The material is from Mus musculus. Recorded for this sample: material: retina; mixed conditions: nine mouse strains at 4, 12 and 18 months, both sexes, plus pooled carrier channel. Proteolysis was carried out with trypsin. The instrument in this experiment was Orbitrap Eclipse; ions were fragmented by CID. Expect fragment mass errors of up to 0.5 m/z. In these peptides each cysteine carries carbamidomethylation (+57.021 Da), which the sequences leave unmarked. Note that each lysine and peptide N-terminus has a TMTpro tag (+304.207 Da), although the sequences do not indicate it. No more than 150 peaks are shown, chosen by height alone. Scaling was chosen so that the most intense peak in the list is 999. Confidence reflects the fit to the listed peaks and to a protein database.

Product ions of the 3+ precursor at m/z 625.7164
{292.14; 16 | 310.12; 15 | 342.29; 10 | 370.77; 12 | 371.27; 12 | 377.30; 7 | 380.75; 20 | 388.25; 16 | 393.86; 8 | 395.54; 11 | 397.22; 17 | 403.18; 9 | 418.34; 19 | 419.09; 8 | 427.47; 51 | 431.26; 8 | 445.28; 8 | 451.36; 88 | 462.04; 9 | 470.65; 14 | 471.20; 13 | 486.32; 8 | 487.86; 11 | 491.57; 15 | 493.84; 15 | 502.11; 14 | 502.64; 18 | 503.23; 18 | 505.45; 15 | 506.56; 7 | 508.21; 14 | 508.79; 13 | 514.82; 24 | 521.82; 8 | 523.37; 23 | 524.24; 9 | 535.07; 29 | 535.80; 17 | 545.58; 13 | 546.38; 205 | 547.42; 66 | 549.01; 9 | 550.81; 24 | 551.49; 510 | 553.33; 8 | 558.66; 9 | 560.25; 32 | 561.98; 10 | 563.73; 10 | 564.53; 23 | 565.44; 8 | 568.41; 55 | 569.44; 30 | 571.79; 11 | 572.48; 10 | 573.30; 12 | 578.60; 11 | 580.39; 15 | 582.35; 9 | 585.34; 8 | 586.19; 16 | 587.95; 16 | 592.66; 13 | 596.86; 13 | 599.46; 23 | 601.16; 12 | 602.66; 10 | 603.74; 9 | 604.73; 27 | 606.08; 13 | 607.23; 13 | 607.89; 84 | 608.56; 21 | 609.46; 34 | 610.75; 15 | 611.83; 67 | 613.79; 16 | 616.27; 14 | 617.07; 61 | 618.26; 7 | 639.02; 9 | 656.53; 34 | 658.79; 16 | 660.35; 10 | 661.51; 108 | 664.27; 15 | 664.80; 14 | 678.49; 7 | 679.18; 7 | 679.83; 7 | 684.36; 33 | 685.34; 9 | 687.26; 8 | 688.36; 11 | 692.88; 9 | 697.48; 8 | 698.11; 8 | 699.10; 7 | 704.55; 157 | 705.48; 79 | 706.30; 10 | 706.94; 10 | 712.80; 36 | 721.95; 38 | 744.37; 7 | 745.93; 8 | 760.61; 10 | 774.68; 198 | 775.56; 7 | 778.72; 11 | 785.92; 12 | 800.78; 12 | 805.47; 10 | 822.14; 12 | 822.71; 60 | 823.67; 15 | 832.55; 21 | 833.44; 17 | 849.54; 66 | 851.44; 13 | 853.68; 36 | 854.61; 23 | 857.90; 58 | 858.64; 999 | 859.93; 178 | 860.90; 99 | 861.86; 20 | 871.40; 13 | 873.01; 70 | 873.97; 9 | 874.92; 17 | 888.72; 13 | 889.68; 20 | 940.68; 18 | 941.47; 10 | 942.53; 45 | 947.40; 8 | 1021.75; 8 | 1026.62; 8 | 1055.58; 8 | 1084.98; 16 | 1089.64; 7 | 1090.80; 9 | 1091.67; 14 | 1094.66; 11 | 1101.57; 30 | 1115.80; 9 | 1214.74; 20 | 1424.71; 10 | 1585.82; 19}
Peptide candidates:
1) WLRPEDLPIK (very strong, 99%)
Molecular formula: C76[13C]14H145N17[15N]4O21
Protein match: Serine--tRNA ligase, cytoplasmic (Sars1, P26638)
Species: Mus musculus
Peptide ends: one end was not made by the enzyme
Order taken from the database: W1-R3, P4-E5
Annotation:
* 380.75 = b3(2+)
* 451.36 = y1
* 546.38 = y2-18
* 551.49 = b6(2+)
* 564.53 = y2
* 565.44 = y2 isotope
* 607.89 = b7(2+)
* 656.53 = b8(2+)
* 661.51 = y3
* 774.68 = y4
* 775.56 = y4 isotope
* 889.68 = y5
* 1101.57 = b6
* 1214.74 = b7